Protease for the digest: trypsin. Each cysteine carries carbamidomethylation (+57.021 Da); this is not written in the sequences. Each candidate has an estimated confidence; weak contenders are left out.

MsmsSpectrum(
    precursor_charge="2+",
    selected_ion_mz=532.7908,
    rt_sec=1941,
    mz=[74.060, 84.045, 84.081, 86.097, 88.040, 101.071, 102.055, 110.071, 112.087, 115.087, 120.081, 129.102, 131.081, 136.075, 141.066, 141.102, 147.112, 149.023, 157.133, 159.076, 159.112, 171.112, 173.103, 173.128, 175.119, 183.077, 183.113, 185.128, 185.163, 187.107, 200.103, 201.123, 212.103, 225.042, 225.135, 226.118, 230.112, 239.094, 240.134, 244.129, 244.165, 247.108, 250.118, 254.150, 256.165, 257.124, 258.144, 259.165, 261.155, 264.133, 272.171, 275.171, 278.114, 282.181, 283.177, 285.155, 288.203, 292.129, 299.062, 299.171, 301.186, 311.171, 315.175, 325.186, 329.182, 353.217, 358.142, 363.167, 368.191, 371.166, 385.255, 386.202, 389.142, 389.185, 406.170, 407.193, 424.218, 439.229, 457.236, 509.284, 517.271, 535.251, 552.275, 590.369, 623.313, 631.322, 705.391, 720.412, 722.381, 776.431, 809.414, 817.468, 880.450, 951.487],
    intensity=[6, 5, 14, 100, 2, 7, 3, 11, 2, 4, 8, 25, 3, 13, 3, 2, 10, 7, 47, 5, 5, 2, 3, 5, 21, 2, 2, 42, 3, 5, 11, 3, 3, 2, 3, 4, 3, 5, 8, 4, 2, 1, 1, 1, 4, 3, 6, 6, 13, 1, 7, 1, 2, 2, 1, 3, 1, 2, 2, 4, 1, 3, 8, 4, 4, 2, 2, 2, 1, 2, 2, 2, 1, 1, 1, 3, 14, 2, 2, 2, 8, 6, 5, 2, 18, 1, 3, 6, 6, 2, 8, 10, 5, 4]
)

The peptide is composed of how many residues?
10 amino acid residues.

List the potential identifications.
LAASVAQYNK (99%)

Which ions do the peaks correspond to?
147.11 -> y1, 261.16 -> y2, 424.22 -> y3, 552.28 -> y4, 623.31 -> y5, 722.38 -> y6, 809.41 -> y7, 880.45 -> y8, 951.49 -> y9, 185.13 -> b2, 256.17 -> b3, 129.10 -> y1-H2O, 244.13 -> y2-NH3, 407.19 -> y3-NH3, 535.25 -> y4-NH3, 325.19 -> b4-H2O, 157.13 -> a2, 131.08 -> int. AS-CO, 141.07 -> int. AS-H2O, 159.08 -> int. AS, 159.11 -> int. SV-CO, 171.11 -> int. VA, 187.11 -> int. SV, 200.10 -> int. AQ, 212.10 -> int. AAS-H2O, 230.11 -> int. AAS, 240.13 -> int. ASV-H2O, 250.12 -> int. YN-CO, 258.14 -> int. ASV, 264.13 -> int. QY-CO, 278.11 -> int. YN, 292.13 -> int. QY, 299.17 -> int. VAQ, 329.18 -> int. AASV, 363.17 -> int. AQY, 386.20 -> int. SVAQ, 406.17 -> int. QYN, 84.05 -> imm. Q-NH3, 84.08 -> imm. K-NH3, 86.10 -> imm. L/I, 101.07 -> imm. Q, 136.08 -> imm. Y

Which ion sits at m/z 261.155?
The ion observed at m/z 261.155 is y2. It represents the last 2 residues (NK), charge 1+.

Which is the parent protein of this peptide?
F-actin-capping protein subunit alpha (G4LVU9), residues 48 to 57.